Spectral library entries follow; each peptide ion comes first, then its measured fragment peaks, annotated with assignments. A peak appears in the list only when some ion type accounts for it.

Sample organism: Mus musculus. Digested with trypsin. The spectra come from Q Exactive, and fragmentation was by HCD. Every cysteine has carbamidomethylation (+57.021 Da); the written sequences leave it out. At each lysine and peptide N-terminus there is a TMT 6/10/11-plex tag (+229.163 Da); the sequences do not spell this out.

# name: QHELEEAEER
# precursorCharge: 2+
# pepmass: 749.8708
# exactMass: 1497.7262
102.055 , 16 immonium E | 110.072 , 21 immonium H | 158.093 , 20 y1-17 | 175.119 , 88 y1 | 230.170 , 100 intact tag | 304.162 , 91 y2
330.234 , 39 a1 | 358.229 , 69 b1 | 495.288 , 38 b2 | 498.254 , 19 b6^2 | 504.241 , 33 y4 | 624.332 , 49 b3
633.284 , 23 y5 | 866.459 , 19 b5 | 875.414 , 24 y7
//
Probability: 0.99

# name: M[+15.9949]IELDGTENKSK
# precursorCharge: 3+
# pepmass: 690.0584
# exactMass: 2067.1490
230.170 , 75 intact tag | 376.275 , 16 y1 | 377.205 , 5 b1 | 410.786 , 5 y3^2 | 426.291 , 8 b2-64 | 463.307 , 14 y2
467.808 , 10 y4^2 | 468.310 , 10 y4^2 13C | 555.334 , 18 b3-64 | 602.357 , 2 y7-18^2 | 611.363 , 47 y7^2 | 668.416 , 2 b4-64
668.723 , 61 p-64^3 | 669.058 , 100 p-64^3 13C | 725.416 , 3 y9^2 | 783.444 , 27 b5-64 | 846.482 , 2 y11^2 | 934.608 , 2 y4
//
Probability: 0.85
Could also be: M[+15.9949]LELDGTENKSK (confidence 0.15)